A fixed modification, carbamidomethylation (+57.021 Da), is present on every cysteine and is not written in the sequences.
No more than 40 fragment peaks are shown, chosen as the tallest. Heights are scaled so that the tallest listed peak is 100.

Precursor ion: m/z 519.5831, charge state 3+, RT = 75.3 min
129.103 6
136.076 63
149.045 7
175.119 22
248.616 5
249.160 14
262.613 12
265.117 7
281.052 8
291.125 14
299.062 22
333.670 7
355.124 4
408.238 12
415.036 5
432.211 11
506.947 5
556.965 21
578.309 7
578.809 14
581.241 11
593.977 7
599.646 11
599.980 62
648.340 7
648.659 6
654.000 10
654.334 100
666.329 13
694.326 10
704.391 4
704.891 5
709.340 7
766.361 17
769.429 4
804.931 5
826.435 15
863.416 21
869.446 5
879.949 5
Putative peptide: S(fo)RDHGLPGYNAWR, about even; (fo)-SRDHGLPGYNAWR, less likely
Labelled peaks, assuming the first: 136.076 Y immonium | 175.119 y(1) | 262.613 b(4)²⁺ | 291.125 b(5)²⁺ | 432.211 y(7)²⁺ | 581.241 b(5) | 666.329 a(6) | 694.326 b(6) | 709.340 y(5) | 766.361 y(6) | 863.416 y(7)

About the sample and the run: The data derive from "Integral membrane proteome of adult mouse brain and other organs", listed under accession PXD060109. The sample is from Mus musculus. Conditions of this sample: genotype: wild type; material: spleen; extract: integral membrane fraction (carbonate-extracted); time: adult. Protease for the digest: trypsin.